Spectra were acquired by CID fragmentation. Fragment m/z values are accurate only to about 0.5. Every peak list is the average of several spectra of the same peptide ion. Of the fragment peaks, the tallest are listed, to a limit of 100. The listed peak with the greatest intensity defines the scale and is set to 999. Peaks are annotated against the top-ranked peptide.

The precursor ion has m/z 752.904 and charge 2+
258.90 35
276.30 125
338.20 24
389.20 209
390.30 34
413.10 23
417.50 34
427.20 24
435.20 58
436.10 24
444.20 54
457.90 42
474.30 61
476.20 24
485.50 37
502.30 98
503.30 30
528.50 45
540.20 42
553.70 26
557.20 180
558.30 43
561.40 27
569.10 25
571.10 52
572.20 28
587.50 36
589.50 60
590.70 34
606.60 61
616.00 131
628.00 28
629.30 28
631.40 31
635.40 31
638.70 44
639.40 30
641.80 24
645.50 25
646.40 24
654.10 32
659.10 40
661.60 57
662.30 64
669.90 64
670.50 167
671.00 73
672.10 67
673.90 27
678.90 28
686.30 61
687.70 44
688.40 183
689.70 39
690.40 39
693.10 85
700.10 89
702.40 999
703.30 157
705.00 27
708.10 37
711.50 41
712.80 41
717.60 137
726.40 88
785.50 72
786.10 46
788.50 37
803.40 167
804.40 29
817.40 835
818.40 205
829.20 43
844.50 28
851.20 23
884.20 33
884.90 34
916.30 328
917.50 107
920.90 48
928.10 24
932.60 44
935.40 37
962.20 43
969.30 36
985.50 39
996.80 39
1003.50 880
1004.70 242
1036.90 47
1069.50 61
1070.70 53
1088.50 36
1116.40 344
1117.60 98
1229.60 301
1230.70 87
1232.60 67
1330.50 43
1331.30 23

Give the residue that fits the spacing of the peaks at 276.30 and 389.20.
Peak-to-peak difference 112.90; matches leucine or isoleucine (L/I), residue mass 113.08.

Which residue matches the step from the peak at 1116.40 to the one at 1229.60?
The gap equals 113.20 and corresponds to leucine or isoleucine (L/I), which has a residue mass of 113.08.

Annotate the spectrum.
276.30 [b2], 389.20 [b3], 390.30 [b3 13C], 474.30 [a4], 502.30 [b4], 503.30 [b4 13C], 561.40 [a5], 670.50 [y12-H2O^2 or b6-H2O], 688.40 [b6], 702.40 [y6], 703.30 [y6 13C], 785.50 [b7-H2O], 803.40 [b7], 804.40 [b7 13C], 817.40 [y7], 818.40 [y7 13C], 916.30 [y8], 985.50 [y9-H2O], 1003.50 [y9], 1088.50 [b10], 1116.40 [y10], 1117.60 [y10 13C], 1229.60 [y11], 1230.70 [y11 13C]

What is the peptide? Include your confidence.
FQLLSVDPSTLER (confidence 0.99)

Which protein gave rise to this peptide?
Tripeptidyl-peptidase 2 homolog (tpp2, Q9UT05), residues 891 to 903.